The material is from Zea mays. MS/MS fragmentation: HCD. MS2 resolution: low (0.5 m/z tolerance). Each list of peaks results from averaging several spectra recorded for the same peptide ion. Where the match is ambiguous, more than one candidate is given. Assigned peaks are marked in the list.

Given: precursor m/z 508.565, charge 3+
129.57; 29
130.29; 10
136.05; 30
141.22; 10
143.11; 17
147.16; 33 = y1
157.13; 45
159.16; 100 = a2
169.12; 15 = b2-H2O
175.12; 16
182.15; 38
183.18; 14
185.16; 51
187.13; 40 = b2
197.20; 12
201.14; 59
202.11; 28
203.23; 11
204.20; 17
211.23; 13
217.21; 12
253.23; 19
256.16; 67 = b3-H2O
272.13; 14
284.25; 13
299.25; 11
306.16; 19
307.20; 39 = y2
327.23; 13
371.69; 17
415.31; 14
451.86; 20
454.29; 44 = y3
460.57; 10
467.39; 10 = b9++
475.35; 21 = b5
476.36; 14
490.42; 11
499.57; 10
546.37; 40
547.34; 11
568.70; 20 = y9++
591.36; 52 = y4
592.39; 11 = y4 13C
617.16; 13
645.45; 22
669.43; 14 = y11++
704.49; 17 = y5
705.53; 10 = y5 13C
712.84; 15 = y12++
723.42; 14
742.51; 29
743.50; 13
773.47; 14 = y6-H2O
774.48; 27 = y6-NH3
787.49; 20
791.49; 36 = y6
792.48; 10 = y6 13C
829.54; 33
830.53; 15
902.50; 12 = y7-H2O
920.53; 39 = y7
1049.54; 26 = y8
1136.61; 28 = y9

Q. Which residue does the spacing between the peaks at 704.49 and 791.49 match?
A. The step is 87.00; serine (S) has residue mass 87.03 and matches it.

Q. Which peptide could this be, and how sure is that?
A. VSSNSEESIHFC(cam)K, probability 0.99